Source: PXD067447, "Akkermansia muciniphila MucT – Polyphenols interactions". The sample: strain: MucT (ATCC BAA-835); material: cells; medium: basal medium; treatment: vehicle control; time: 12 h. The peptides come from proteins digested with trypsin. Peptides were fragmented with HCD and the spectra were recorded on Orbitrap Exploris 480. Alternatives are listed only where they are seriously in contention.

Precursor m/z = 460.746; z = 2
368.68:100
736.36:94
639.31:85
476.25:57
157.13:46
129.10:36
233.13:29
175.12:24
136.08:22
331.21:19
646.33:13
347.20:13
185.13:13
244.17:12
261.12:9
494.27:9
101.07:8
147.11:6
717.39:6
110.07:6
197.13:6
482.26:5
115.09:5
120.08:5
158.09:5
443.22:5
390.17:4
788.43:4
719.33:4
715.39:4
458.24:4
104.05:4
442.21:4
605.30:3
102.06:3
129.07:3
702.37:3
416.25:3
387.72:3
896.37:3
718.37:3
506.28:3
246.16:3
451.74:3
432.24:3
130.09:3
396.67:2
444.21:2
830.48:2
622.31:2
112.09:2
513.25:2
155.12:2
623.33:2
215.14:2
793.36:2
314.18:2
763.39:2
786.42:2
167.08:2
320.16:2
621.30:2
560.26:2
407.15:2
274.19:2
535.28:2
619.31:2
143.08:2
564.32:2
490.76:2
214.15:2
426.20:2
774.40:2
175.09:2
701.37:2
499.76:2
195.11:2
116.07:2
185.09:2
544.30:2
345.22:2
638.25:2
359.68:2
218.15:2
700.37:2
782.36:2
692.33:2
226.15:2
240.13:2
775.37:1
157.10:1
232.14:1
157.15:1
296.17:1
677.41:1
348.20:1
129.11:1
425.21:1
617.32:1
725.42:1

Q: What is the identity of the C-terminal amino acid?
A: That is arginine (R).

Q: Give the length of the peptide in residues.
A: Its length is 8 residues.

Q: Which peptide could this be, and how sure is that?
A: ALPYETAR (confidence 99%)

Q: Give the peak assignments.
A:
y1	175.12
y2	246.16
y3	347.20
y4	476.25
y5	639.31
y5++	320.16
y6	736.36
y6++	368.68
b2	185.13
y1-NH3	158.09
y4-H2O	458.24
y5-H2O	621.30
y6-NH3	719.33
y6-H2O++	359.68
a2	157.13
p-H2O++	451.74
internal PY-CO	233.13
internal PY	261.12
internal PYE	390.17
immonium E	102.06
immonium R-NH3	112.09
immonium R	129.11
immonium Y	136.08

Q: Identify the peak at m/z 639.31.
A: The peak at m/z 639.31 is assigned to y5, which represents the last 5 residues (YETAR), charge 1+.

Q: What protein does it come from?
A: Uncharacterized protein (Amuc_1599, B2ULN2), residues 403 to 410.

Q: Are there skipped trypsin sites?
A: There are none.